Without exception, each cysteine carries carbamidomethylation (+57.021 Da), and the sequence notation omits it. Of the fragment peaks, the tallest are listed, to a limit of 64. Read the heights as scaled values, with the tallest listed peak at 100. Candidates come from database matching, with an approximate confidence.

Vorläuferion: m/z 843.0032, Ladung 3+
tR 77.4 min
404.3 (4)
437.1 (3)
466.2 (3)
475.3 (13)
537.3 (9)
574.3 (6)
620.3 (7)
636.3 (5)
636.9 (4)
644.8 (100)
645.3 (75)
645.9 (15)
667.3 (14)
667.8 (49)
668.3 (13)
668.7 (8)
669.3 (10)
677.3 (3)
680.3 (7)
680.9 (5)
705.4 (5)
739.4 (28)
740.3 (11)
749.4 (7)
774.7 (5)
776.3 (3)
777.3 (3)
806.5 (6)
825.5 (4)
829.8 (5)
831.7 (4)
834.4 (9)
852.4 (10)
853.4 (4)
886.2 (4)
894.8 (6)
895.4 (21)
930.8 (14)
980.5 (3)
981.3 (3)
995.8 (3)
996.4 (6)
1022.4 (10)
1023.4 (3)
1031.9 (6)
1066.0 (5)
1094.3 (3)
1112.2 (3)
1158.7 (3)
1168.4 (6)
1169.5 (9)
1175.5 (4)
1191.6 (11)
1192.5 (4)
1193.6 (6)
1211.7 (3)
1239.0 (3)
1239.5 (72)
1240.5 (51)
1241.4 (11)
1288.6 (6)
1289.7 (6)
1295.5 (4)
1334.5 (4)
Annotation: y3 = 466.2; y4 = 537.3; b10(2+) = 620.3; y11(2+) = 644.8; y5 = 668.3; y12(2+) = 680.3; y6 = 739.4; y6+i = 740.3; y7-H2O = 834.4; y7 = 852.4; y7+i = 853.4; b15(2+) = 894.8; b16(2+) = 930.8; y8 = 980.5; b18-H2O(2+) = 1022.4; b9 = 1168.4; y10 = 1191.6; y10+i = 1192.5; b10 = 1239.5; b10+i = 1240.5; y11 = 1288.6
Rank 1: GQEM[+15.9949]CDHYMAPPNQLAMACMR
Chance of being right: 0.75
Other contenders: GQEMCDHYM[+15.9949]APPNQLAMACMR - 0.25
Too few site-determining ions to place the modification firmly.
Species: Prymnesium parvum
Neutral mass: 2525.988 Da

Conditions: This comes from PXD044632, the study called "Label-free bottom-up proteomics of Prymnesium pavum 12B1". The sample was sourced from Prymnesium parvum. Sample conditions: strain: 12B1; material: lyophilized cell pellet; extract: tryptic peptides (urea/SDS lysate). Digested with trypsin. Tandem mass spectra were obtained on Orbitrap Fusion by means of CID fragmentation. Fragment m/z values are accurate only to about 0.5.